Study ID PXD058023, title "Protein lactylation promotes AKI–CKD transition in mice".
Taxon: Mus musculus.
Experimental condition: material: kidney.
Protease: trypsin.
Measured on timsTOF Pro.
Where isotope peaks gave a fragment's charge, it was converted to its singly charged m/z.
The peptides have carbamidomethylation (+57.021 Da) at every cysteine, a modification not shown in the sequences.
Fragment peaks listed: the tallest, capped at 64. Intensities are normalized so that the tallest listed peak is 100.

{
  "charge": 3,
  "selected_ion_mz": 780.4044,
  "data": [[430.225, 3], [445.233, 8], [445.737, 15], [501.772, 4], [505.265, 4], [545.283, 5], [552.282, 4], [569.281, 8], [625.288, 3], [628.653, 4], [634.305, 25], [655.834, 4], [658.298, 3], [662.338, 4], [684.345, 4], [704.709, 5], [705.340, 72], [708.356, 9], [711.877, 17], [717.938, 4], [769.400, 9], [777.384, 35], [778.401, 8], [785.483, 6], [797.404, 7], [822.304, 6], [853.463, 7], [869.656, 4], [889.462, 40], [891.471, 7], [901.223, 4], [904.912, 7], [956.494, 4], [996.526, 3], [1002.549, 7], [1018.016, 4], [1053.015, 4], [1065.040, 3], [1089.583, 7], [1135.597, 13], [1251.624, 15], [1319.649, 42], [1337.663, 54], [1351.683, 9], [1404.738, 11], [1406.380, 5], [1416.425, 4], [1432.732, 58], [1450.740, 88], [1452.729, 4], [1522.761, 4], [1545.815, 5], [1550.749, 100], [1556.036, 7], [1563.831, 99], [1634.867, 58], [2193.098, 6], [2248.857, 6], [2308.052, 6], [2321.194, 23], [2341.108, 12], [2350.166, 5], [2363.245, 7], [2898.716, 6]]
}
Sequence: VLEELHK[hydroxyisobutyryl]AEDSLLAADETAAK - less likely
Observed mass: 2338.191 Da
Explained peaks:
y6: 634.305
y7: 705.340
y9: 889.462
y9++: 445.233
y10: 1002.549
y10++: 501.772
y11: 1089.583
b9: 1135.597
b11: 1337.663
b12: 1450.740
b13: 1563.831
b14: 1634.867
b15++: 853.463
b20: 2193.098
b11-H2O: 1319.649
b12-H2O: 1432.732
b13-H2O: 1545.815
b19-NH3++: 1053.015
HK[hydroxyisobutyryl]AE internal: 552.282